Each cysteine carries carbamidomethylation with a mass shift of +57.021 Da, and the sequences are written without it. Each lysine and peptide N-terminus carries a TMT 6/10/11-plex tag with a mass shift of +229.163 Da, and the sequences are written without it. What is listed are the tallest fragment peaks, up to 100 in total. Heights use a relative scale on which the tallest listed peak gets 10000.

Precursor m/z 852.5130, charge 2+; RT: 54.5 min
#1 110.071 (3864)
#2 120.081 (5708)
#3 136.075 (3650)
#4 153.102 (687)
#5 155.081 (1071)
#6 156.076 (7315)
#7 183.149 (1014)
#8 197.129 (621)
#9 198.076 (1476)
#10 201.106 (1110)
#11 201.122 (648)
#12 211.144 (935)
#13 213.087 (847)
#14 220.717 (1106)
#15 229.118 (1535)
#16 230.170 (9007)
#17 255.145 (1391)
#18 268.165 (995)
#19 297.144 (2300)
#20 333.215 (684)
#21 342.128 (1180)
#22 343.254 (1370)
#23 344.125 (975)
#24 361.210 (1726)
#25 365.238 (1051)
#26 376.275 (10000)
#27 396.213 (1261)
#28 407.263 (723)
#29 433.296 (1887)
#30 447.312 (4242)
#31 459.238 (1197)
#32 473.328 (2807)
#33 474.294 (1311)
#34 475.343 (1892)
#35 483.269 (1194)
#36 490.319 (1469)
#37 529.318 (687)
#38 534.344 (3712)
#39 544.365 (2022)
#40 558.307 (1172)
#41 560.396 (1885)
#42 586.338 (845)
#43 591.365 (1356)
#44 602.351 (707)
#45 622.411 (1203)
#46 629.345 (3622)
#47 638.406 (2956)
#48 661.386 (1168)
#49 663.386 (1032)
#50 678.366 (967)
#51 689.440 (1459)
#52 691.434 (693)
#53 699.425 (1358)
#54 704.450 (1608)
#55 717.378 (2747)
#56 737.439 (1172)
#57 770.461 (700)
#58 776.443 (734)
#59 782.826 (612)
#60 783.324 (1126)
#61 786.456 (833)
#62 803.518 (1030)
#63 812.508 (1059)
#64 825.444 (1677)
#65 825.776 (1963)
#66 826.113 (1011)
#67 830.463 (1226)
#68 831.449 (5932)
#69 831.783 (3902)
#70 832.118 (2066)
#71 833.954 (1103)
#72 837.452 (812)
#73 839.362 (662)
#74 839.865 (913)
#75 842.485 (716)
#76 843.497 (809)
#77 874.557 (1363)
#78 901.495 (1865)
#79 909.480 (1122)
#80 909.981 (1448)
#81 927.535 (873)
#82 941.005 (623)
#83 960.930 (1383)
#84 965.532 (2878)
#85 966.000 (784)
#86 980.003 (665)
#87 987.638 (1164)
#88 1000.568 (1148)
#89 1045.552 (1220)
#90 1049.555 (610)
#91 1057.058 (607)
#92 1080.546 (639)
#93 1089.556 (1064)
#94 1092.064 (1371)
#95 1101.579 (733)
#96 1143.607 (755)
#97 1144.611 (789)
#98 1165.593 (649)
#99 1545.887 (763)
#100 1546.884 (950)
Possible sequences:
- MLQDIAVLTGGK: 0.99
Mods: only the fixed ones
Theoretical neutral mass: 1703.0057 Da
Bond coverage: 11 of 11
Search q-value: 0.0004
Organism: Oceanidesulfovibrio marinus
Residues the ladder does not order: none
Annotation: 230.170 -> tag ion, 333.215 -> a1, 361.210 -> b1, 376.275 -> y1, 433.296 -> y2, 474.294 -> b2, 490.319 -> y3, 591.365 -> y4, 602.351 -> b3, 704.450 -> y5, 717.378 -> b4, 803.518 -> y6, 830.463 -> b5, 843.497 -> precursor-H2O++, 874.557 -> y7, 901.495 -> b6, 987.638 -> y8, 1000.568 -> b7

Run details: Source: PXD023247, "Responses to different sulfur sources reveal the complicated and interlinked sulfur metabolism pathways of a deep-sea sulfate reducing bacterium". This one is from Oceanidesulfovibrio marinus. The sample: run type: fraction series; strain: CS1; material: cells. Enzymatic digestion was performed using trypsin. Mass spectrometer Q Exactive Plus, fragmentation HCD.